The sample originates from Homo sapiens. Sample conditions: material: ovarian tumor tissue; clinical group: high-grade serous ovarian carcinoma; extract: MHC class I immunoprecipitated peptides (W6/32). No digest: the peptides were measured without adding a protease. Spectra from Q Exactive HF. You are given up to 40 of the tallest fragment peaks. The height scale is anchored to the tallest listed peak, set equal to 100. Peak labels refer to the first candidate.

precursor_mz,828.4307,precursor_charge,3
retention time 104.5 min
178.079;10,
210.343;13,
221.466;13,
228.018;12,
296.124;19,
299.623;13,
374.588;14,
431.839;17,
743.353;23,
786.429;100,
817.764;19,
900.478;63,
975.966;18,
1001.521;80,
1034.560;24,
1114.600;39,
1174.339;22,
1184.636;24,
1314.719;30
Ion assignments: 786.429 (y(7)), 900.478 (y(8)), 1001.521 (y(9)), 1114.600 (y(10)), 1314.719 (y(12)), 743.353 (b(6))
Matches:
1. LQQMQNPESLSILTNPRAMQAL	strong, 90%
Monoisotopic mass: 2482.2672 Da
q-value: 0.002
Protein match: Ubiquilin-4 (UBQLN4, Q9NRR5)
Residues whose order the peaks leave open: L1-N6, P7-L10, S11-I12, P16-L22